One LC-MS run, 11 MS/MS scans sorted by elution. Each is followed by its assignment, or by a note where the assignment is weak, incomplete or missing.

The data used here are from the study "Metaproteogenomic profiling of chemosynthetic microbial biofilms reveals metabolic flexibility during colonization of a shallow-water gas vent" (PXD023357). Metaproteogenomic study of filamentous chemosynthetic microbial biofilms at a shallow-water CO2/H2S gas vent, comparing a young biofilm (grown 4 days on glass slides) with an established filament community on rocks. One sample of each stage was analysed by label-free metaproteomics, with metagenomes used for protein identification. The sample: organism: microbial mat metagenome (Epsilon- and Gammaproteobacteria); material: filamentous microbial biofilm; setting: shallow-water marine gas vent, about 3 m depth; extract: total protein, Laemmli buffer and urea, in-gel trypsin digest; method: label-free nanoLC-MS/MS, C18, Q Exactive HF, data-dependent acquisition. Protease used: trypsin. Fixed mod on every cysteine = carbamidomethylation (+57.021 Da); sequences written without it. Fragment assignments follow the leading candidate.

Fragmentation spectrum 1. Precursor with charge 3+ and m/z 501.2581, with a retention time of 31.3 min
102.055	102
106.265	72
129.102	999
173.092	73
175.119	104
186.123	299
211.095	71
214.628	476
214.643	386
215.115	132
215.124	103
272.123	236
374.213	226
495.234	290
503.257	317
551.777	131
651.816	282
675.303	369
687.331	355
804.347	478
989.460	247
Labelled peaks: -
Putative peptide: unassigned

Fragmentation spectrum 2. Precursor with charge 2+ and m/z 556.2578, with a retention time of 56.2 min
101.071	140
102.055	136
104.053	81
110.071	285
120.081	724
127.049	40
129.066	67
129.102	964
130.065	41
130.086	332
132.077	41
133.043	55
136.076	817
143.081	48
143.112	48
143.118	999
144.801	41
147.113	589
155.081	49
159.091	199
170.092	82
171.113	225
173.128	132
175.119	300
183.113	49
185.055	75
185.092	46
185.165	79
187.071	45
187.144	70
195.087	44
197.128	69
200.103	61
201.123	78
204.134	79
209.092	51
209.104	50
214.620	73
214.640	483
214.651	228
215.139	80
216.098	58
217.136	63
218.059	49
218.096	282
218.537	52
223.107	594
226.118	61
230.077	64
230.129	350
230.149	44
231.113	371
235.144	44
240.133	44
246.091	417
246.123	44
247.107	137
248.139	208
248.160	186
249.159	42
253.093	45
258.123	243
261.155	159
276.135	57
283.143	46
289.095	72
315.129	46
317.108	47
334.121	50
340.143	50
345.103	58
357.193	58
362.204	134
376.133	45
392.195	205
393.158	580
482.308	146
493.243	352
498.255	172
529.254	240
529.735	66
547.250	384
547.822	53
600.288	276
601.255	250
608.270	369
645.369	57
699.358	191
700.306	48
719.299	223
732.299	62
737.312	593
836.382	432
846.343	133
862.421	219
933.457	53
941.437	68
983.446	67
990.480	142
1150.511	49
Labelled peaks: y1-H2O at 129.102, immonium F at 120.081, y6 at 737.312, y1 at 147.113, y7 at 836.382, parent-H2O^2 at 547.250, y5 at 608.270, y4 at 493.243, y1-NH3 at 130.086, b5-H2O at 601.255, b2-H2O at 258.123, y6-H2O at 719.299, a2 at 248.139, y2 at 248.160, a1 at 101.071, immonium E at 102.055, y3 at 362.204, b7-H2O at 846.343, immonium M at 104.053, y8 at 983.446, b6-H2O at 732.299, b3-H2O at 357.193, b2 at 276.135, y2-H2O at 230.149
Putative peptide: QFVEDMNTK
Reliability: 99%
Next best: none found
Precursor error: -0.5 ppm
Share of listed intensity explained: 38%
Order not shown by the fragments: none

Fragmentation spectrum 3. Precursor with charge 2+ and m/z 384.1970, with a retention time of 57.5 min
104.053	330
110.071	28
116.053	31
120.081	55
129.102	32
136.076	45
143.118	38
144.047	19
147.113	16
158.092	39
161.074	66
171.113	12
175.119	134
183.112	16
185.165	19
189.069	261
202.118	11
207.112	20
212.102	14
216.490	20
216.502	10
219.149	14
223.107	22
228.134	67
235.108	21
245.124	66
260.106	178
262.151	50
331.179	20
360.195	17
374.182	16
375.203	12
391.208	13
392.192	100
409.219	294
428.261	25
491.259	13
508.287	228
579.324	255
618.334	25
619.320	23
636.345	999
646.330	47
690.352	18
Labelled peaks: y6 at 636.345, immonium M at 104.053, y3 at 409.219, b2 at 189.069, y5 at 579.324, y4 at 508.287, b3 at 260.106, y1 at 175.119, y3-NH3 at 392.192, int(GAV) at 228.134, a2 at 161.074, y2-NH3 at 245.124, immonium F at 120.081, y2 at 262.151, y1-NH3 at 158.092, int(AV-CO) at 143.118, y6-H2O at 618.334, y6-NH3 at 619.320, int(FS) at 235.108, int(FS-CO) at 207.112, y3-H2O at 391.208, y4-NH3 at 491.259, int(AV) at 171.113, int(GAVF) at 375.203
Putative peptide: MGAVFSR
Reliability: 95%
Next best: none found
Precursor error: -0.2 ppm
Share of listed intensity explained: 88%
Order not shown by the fragments: none

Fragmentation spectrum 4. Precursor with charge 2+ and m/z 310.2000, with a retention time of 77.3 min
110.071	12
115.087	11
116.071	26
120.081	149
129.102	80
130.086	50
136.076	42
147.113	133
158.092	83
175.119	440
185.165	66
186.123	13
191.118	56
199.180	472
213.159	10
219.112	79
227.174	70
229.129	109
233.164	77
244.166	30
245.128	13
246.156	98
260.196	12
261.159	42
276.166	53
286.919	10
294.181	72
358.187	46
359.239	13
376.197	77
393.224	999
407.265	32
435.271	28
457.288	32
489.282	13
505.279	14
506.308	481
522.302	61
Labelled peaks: -
Putative peptide: no reliable match

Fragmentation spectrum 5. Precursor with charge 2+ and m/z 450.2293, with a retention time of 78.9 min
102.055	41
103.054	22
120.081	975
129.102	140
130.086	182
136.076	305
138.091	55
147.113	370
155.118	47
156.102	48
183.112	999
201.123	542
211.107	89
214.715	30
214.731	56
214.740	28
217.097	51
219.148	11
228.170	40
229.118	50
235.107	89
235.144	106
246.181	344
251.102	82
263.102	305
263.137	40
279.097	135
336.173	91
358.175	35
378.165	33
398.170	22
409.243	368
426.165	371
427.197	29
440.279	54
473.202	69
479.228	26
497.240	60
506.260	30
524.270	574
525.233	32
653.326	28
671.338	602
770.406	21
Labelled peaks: immonium F at 120.081, y5 at 671.338, y4 at 524.270, a2 at 201.123, int(FDY) at 426.165, y1 at 147.113, y3 at 409.243, y2 at 246.181, immonium Y at 136.076, int(FD) at 263.102, y1-NH3 at 130.086, y1-H2O at 129.102, int(DY) at 279.097, int(YV-CO) at 235.144, y5^2 at 336.173, int(FD-CO) at 235.107, b2-H2O at 211.107, int(DY-CO) at 251.102, b4-H2O at 473.202, b2 at 229.118, a1 at 102.055, y2-H2O at 228.170, int(YV) at 263.137, b3-H2O at 358.175, int(DYV) at 378.165, int(VFDY) at 525.233, y4-H2O at 506.260, y5-H2O at 653.326, y6 at 770.406
Putative peptide: EVFDYVK
Reliability: 98%
Next best: none found
Precursor error: +0.5 ppm
Share of listed intensity explained: 80%
Order not shown by the fragments: none

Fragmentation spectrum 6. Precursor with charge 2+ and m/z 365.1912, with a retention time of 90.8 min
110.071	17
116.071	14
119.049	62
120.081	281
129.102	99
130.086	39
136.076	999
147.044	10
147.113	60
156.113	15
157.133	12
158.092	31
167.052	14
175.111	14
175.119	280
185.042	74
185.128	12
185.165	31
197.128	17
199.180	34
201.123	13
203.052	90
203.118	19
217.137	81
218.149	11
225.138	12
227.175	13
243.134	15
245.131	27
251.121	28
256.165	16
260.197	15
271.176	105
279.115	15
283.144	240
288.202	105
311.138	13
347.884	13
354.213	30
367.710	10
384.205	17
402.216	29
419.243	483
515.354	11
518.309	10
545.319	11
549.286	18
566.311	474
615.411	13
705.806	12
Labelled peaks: -
Putative peptide: no confident match

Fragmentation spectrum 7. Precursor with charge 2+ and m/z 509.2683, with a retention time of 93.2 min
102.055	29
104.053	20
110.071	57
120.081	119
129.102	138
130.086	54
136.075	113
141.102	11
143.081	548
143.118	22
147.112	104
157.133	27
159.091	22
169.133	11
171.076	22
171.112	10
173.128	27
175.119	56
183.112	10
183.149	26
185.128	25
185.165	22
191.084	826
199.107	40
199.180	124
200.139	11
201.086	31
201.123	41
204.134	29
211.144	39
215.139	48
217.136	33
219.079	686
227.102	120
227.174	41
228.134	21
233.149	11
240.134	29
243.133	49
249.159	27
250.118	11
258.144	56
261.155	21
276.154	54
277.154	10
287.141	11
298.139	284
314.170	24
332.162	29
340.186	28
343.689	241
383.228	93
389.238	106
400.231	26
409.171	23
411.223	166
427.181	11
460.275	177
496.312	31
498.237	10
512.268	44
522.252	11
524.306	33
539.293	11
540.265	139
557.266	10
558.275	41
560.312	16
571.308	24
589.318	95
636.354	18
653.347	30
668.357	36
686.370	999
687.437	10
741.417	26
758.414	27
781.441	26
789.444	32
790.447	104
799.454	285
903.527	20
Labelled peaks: y6 at 686.370, a2 at 191.084, b2 at 219.079, y7 at 799.454, int(PEA) at 298.139, y6^2 at 343.689, y4 at 460.275, int(LPEA) at 411.223, int(PEALE) at 540.265, y1-H2O at 129.102, int(PE) at 227.102, y3 at 389.238, y1 at 147.112, y5 at 589.318, y2-H2O at 258.144, y1-NH3 at 130.086, y2 at 276.154, int(LE) at 243.133, int(LE-CO) at 215.139, int(PE-CO) at 199.107, int(LP) at 211.144, y6-H2O at 668.357, int(EA) at 201.086, b3 at 332.162, immonium E at 102.055, int(LPE) at 340.186, int(AL-CO) at 157.133, int(LP-CO) at 183.149, y7-H2O at 781.441, y7^2 at 400.231, int(AL) at 185.128, y5-H2O at 571.308, int(EAL) at 314.170, immonium M at 104.053
Putative peptide: SMLPEALEK
Reliability: 98%
Next best: none found
Precursor error: +0.8 ppm
Share of listed intensity explained: 71%
Order not shown by the fragments: S1-M2

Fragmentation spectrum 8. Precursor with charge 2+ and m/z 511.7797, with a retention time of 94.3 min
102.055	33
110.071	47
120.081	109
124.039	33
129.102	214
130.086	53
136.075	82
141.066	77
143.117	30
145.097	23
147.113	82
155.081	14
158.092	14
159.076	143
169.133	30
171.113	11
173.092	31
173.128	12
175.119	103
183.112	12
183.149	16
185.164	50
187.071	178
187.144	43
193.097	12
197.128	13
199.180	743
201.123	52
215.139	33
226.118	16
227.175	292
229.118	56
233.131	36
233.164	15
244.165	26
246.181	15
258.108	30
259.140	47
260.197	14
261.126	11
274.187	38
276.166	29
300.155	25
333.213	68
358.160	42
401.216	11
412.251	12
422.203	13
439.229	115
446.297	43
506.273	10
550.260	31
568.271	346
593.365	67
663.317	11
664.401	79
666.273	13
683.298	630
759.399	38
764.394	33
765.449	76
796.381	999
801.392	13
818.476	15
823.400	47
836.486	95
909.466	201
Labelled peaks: y6 at 796.381, a2 at 199.180, y5 at 683.298, y4 at 568.271, b2 at 227.175, y7 at 909.466, y3 at 439.229, y1 at 175.119, immonium Y at 136.075, int(ID) at 229.118, int(ID-CO) at 201.123, y2-NH3 at 259.140, int(IDE) at 358.160, immonium E at 102.055, y4-H2O at 550.260, y2 at 276.166, y1-NH3 at 158.092, y3-NH3 at 422.203, y5-NH3 at 666.273
Putative peptide: LLIDEYTR
Reliability: 99%
Next best: none found
Precursor error: +0.4 ppm
Share of listed intensity explained: 65%
Order not shown by the fragments: none

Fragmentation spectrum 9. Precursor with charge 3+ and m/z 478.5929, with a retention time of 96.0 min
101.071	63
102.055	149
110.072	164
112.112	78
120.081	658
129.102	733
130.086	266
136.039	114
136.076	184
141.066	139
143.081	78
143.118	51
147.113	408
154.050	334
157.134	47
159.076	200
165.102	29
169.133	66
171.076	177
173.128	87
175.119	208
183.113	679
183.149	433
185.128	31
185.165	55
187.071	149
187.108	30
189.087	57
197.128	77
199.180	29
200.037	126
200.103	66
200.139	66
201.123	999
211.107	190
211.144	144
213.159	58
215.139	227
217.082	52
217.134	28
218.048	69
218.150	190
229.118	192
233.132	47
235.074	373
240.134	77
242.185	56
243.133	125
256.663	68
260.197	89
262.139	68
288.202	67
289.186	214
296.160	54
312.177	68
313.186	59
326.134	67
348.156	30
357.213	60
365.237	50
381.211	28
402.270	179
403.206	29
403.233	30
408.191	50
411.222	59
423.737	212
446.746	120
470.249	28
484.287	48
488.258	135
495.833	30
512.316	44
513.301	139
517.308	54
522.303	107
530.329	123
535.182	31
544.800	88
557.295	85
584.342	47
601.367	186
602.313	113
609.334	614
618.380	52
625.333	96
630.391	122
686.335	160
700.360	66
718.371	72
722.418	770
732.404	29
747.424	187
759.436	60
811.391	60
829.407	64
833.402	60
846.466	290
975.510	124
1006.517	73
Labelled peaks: y2-NH3 at 201.123, y1-H2O at 129.102, immonium F at 120.081, y1 at 147.113, y1-NH3 at 130.086, y3 at 289.186, a2 at 159.076, y2 at 218.150, y6 at 601.367, y4 at 402.270, b6 at 686.335, b2 at 187.071, immonium E at 102.055, y5-NH3 at 513.301, y5 at 530.329, b5 at 557.295, y9 at 1006.517, y2-H2O at 200.139, immonium Q at 101.071, b7 at 833.402, int(AQL) at 313.186, b4-NH3 at 411.222, y6-NH3 at 584.342, int(EFA) at 348.156
Putative peptide: GEIKEEFAQLAAK
Reliability: 99%
Next best: none found
Precursor error: +0.5 ppm
Share of listed intensity explained: 36%
Order not shown by the fragments: G1-E2, I3-K4

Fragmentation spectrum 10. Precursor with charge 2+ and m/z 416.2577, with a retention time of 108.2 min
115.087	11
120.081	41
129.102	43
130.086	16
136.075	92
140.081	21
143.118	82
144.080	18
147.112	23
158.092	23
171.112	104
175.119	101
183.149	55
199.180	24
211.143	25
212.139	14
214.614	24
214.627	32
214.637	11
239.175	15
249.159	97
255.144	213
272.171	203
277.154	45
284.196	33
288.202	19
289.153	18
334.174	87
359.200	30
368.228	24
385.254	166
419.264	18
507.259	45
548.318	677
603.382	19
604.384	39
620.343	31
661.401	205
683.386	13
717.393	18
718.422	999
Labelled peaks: y6 at 718.422, y4 at 548.318, y2-NH3 at 255.144, y5 at 661.401, y2 at 272.171, y3 at 385.254, b2 at 171.112, y1 at 175.119, int(IY-CO) at 249.159, immonium Y at 136.075, int(GIY) at 334.174, a2 at 143.118, int(IP-CO) at 183.149, int(IY) at 277.154, b3 at 284.196, int(IP) at 211.143, y3-NH3 at 368.228, y1-NH3 at 158.092
Putative peptide: IGIYIPR
Reliability: 95%
Next best: none found
Precursor error: -0.7 ppm
Share of listed intensity explained: 86%
Order not shown by the fragments: none

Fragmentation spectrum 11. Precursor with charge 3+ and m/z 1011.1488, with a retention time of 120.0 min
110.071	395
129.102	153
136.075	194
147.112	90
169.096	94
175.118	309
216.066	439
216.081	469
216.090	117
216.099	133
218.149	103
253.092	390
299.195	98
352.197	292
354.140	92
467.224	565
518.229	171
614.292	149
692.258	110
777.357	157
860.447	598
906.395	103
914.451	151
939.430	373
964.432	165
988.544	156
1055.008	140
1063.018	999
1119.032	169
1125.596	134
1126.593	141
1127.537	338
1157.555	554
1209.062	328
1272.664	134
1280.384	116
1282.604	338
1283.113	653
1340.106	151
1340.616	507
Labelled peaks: -
Putative peptide: unidentified